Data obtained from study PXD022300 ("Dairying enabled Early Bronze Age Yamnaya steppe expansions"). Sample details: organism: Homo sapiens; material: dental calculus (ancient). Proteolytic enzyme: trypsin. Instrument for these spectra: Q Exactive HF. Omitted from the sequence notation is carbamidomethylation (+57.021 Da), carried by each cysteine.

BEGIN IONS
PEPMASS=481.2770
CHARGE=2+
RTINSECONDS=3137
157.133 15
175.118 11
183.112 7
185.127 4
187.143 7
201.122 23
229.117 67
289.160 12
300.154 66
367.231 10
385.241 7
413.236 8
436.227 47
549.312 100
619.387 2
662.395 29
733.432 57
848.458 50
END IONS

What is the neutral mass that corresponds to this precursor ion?
960.539 Da [(m/z − 1.00728) × 2].

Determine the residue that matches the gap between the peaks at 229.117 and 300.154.
Taking the difference yields 71.037, in agreement with alanine (A), residue mass 71.037.

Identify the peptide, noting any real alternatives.
IDAILFGGR
Match confidence: very strong, 99%

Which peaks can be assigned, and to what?
157.13: internal-AI-CO, 175.12: y1, 185.13: internal-AI, 201.12: a2, 229.12: b2, 289.16: y3, 300.15: b3, 385.24: a4, 413.24: b4, 436.23: y4, 549.31: y5, 662.40: y6, 733.43: y7, 848.46: y8

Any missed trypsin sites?
Zero missed sites.